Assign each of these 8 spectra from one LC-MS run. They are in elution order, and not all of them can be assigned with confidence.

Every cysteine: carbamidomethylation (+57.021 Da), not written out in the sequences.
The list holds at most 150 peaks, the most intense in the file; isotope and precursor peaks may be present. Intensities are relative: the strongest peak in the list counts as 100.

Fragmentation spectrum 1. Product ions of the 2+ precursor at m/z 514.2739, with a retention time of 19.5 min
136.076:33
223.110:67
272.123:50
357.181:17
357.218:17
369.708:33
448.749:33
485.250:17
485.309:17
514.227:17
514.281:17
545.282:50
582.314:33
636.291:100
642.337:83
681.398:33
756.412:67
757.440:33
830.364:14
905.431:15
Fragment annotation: none
Likeliest peptide: unknown

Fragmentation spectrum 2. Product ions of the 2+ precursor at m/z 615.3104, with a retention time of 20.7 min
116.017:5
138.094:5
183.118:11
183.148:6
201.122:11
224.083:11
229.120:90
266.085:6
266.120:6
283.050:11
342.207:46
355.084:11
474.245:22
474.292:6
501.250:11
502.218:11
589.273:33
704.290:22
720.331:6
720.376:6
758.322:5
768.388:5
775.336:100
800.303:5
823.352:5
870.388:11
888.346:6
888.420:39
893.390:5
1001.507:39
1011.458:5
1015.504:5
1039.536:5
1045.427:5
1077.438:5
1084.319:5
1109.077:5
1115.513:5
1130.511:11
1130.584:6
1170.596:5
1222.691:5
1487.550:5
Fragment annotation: none
Likeliest peptide: unidentified

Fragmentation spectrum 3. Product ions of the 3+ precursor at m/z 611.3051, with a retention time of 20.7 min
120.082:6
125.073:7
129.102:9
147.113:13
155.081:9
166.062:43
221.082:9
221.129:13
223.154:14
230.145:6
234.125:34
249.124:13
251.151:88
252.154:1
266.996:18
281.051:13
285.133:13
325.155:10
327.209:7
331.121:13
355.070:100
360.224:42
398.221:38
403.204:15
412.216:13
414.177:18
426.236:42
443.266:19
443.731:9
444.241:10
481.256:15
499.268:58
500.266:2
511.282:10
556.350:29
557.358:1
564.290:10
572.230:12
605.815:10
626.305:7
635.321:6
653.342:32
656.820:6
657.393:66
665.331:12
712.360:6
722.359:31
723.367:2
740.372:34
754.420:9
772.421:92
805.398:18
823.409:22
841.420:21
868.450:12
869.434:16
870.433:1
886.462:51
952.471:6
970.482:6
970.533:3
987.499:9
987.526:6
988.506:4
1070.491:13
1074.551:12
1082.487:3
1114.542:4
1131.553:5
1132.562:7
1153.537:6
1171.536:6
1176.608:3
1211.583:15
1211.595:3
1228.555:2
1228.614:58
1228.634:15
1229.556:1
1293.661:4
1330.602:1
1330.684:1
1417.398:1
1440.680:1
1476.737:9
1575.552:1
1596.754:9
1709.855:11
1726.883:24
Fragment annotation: none
Likeliest peptide: not identified

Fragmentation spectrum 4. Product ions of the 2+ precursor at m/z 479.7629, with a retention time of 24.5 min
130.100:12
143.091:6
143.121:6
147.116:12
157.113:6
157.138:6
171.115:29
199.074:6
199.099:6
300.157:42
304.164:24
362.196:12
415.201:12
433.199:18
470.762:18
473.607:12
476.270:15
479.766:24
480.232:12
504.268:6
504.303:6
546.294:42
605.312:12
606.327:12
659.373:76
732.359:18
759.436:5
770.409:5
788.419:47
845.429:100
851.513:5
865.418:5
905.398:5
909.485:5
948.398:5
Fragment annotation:
143.121 a2
147.116 y1
171.115 b2
300.157 b3
470.762 parent-H2O²⁺
479.766 parent²⁺
546.294 y5
659.373 y6
770.409 y7-H2O
788.419 y7
845.429 y8
Likeliest peptide: IGEIENVGK, probability 90%
Bond coverage: 5 of 8

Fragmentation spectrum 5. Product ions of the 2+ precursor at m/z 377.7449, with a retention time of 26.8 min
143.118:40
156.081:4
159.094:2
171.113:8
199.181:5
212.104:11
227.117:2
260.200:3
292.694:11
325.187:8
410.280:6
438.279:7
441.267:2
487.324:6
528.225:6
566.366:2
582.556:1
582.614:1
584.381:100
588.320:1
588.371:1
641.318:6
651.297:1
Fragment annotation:
143.118 a2
171.113 b2
212.104 internal PN
260.200 y2
292.694 y5²⁺
325.187 internal IPN
487.324 y4
584.381 y5
Likeliest peptide: GIPNILK, probability 55%; anything else, probability 45%

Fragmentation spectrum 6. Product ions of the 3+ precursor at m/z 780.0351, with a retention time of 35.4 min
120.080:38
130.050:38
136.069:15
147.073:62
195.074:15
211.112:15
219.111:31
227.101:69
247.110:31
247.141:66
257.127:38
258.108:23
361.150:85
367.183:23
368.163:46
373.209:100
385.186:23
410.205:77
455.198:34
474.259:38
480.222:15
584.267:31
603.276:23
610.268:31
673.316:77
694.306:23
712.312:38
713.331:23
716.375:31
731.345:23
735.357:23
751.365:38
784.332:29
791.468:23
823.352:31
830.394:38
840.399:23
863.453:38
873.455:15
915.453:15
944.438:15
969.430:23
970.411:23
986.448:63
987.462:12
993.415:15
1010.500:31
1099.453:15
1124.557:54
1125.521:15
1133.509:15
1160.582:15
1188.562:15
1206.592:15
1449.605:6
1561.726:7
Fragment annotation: none
Likeliest peptide: no confident match

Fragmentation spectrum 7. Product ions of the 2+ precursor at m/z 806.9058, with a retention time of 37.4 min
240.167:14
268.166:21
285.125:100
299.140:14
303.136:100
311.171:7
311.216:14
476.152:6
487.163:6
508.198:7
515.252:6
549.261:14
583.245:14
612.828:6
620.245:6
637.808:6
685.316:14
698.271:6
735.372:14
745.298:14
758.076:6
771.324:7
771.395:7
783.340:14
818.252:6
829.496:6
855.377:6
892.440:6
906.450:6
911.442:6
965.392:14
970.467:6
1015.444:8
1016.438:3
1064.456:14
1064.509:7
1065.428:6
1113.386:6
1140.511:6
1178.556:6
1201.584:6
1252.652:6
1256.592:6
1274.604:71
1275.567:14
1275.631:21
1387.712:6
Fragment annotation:
268.166 internal PGL
549.261 y4
637.808 y10²⁺
771.395 y13²⁺
965.392 y7
1064.456 y8
1256.592 y10-H2O
1274.604 y10
1387.712 y11
Likeliest peptide: APGLPLVDDWECLK, probability 90%
Bond coverage: 6 of 13

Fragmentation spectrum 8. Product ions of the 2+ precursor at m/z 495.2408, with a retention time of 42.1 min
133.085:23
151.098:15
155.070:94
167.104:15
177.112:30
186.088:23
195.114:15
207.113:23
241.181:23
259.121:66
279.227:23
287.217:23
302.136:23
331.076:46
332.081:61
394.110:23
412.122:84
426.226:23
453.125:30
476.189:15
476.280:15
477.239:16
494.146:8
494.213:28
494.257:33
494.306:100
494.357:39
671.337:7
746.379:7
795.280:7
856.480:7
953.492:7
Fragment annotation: none
Likeliest peptide: no peptide assigned

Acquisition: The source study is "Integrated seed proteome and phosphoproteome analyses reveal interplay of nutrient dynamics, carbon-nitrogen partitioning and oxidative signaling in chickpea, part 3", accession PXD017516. Sampled organism(s): Cicer arietinum. The sample: material: seed; extract: TiO2 phosphopeptide enrichment. Digestion enzyme: trypsin. Mass spectrometer: TripleTOF 6600.